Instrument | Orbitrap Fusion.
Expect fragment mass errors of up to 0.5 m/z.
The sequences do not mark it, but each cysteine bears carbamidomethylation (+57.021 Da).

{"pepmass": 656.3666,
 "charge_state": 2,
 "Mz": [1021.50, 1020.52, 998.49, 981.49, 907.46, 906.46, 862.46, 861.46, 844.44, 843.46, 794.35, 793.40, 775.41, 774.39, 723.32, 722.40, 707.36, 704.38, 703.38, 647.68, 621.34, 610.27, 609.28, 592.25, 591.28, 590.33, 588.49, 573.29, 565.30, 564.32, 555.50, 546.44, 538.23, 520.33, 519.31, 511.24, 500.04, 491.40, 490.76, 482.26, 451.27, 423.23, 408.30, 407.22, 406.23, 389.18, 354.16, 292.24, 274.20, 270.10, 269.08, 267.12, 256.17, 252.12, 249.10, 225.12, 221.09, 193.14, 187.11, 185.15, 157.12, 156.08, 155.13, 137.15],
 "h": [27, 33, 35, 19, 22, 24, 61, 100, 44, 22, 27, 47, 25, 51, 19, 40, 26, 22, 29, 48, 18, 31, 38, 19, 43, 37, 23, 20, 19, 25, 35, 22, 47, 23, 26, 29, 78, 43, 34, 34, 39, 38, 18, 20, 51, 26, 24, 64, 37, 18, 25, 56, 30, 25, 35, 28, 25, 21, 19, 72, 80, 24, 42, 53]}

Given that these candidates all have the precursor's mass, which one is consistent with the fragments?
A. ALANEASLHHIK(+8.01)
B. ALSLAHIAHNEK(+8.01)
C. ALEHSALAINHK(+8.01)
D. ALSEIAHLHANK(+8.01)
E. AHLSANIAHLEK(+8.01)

C: ALEHSALAINHK(+8.01). Count of matched b and y ions: 7 for A, 7 for B, 21 for C, 8 for D and 4 for E.

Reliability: confident, 99%
Fragment annotation: 155.13 [y1 +K(+8.01)] | 292.24 [y2 +H] | 406.23 [y3 +N] | 519.31 [y4 +I] | 590.33 [y5 +A] | 703.38 [y6 +L] | 774.39 [y7 +A] | 861.46 [y8 +S] | 998.49 [y9 +H] | 500.04 [y9++] | 564.32 [y10++ +E] | 185.15 [b2 +AL] | 451.27 [b4 +EH] | 538.23 [b5 +S] | 609.28 [b6 +A] | 722.40 [b7 +L] | 793.40 [b8 +A] | 906.46 [b9 +I] | 1020.52 [b10 +N] | 137.15 [y1-H2O] | 274.20 [y2-H2O] | 389.18 [y3-NH3] | 573.29 [y5-NH3] | 843.46 [y8-H2O] | 981.49 [y9-NH3] | 591.28 [b6-H2O] | 157.12 [a2] | 423.23 [a4] | 647.68 [p-H2O++] | 407.22 [y3 isotope] | 592.25 [b6-H2O isotope] | 723.32 [b7 isotope] | 794.35 [b8 isotope] | 862.46 [y8 isotope] | 1021.50 [b10 isotope]